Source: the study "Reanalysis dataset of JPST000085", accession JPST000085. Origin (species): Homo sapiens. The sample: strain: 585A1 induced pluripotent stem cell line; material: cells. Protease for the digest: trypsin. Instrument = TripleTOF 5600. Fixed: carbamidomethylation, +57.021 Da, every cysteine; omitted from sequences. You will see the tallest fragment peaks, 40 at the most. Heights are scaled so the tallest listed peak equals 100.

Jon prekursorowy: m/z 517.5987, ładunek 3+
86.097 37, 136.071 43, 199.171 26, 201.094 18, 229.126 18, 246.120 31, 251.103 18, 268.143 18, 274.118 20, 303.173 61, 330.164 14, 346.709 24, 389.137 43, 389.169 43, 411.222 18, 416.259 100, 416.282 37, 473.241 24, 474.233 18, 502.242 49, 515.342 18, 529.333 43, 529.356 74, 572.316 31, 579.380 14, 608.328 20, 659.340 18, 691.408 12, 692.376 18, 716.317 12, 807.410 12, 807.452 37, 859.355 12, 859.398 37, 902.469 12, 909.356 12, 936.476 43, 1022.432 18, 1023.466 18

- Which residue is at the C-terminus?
  R (arginine).

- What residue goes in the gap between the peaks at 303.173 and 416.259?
  Observed difference: 113.086. Matching residue: leucine or isoleucine (L/I). Residue mass: 113.084.

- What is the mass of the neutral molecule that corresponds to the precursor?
  Take the m/z, subtract 1.00728, multiply what remains by 3, and you get 1549.774 Da.

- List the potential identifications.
  CLDILEDYLIQR
Estimated confidence: 99%

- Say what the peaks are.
  303.173,y2
416.259,y3
346.709,y5^2
936.476,y7
274.118,b2
502.242,b4
859.398,b7
1022.432,b8
474.233,a4
86.097,L/I immonium